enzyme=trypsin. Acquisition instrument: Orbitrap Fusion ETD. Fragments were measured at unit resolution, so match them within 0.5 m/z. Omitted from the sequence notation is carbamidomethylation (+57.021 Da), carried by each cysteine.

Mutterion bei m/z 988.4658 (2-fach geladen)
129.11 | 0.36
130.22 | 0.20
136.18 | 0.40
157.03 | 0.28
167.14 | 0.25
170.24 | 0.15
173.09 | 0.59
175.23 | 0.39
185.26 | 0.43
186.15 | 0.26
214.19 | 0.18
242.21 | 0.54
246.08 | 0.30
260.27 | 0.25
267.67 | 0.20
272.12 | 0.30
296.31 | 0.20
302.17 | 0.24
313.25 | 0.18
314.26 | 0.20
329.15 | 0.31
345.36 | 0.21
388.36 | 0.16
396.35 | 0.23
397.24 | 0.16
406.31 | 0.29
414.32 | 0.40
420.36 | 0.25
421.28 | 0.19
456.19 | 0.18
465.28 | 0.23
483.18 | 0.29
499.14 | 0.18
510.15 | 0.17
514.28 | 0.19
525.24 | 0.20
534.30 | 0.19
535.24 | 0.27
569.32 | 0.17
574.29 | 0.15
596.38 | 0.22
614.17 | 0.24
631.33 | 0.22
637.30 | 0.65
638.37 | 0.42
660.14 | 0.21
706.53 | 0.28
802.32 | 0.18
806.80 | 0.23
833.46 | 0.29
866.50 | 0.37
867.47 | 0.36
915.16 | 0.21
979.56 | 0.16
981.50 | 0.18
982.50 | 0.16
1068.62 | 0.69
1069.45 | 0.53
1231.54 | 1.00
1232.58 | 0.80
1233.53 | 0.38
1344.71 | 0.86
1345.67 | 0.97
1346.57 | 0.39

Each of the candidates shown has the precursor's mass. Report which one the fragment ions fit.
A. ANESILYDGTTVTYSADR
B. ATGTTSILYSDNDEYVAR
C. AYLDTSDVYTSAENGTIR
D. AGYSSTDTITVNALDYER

ATGTTSILYSDNDEYVAR, choice B. How many b and y ions does each candidate match? 2 for A, 11 for B, 2 for C and 3 for D.

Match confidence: 0.99
Fragment ions:
136.18: imm(Y)
157.03: y1-H2O
173.09: b2
175.23: y1
246.08: y2
313.25: b4-H2O
345.36: y3
414.32: b5-H2O
614.17: b7-H2O
637.30: y5
866.50: y7
979.56: prec-H2O^2
981.50: y8
1068.62: y9
1069.45: y9 iso1
1231.54: y10
1232.58: y10 iso1
1344.71: y11